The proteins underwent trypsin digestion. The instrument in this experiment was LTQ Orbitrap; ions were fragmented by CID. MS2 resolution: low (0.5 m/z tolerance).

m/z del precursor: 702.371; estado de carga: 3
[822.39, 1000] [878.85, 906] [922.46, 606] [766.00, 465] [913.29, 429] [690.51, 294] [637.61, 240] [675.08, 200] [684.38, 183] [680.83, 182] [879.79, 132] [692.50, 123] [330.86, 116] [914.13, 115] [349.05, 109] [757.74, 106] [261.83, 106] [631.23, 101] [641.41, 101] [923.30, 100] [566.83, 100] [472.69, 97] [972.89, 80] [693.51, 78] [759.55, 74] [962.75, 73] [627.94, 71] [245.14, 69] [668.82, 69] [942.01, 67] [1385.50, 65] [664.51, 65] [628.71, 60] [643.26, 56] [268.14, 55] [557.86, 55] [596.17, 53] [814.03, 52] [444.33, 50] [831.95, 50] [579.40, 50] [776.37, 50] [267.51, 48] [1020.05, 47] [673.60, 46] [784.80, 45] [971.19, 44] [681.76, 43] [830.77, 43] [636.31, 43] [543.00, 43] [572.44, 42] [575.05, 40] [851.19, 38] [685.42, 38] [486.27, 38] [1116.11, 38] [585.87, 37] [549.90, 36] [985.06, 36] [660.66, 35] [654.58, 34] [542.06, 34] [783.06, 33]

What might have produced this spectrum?
1. M[Oxidation]NSLLQEMGIAAKAAANSLR	high, 99%

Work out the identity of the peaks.
261.83 b2
330.86 b3-H2O
349.05 b3
575.05 b5
631.23 y6
637.61 y13^2
684.38 y7-H2O
685.42 y7-H2O M+1
766.00 y15^2
822.39 y16^2
878.85 y17^2
922.46 y18^2

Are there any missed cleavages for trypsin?
1, located after K13.

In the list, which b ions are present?
b2, b3 and b5.

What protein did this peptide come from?
Gamma-glutamyl phosphate reductase (proA, A0A2T5IFT1), residues 1 to 20.